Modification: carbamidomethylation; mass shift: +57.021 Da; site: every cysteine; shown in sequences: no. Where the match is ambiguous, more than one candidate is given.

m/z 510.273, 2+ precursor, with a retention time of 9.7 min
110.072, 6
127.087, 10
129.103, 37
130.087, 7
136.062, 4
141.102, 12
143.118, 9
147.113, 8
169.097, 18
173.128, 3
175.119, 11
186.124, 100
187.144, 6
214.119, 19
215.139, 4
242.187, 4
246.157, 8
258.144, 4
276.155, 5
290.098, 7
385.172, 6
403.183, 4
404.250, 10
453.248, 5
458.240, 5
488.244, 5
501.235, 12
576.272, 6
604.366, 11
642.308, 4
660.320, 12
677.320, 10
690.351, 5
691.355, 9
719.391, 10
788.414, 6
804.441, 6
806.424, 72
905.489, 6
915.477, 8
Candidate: NVSDSLKEK (0.99)
PTMs: none | Neutral mass: 1018.531 Da
Explained peaks: y1 at 147.113, y2 at 276.155, y3 at 404.250, y5 at 604.366, y6 at 719.391, y7 at 806.424, y8 at 905.489, y8^2 at 453.248, b2 at 214.119, y1-18 at 129.103, y1-17 at 130.087, y2-18 at 258.144, y7-18 at 788.414, a2 at 186.124, int(LK) at 242.187, int(SDS) at 290.098, int(SDSL) at 403.183

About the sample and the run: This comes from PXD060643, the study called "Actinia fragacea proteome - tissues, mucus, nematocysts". The sample derives from Actinia fragacea. Digestion enzyme: trypsin. Instrument: Q Exactive HF, HCD.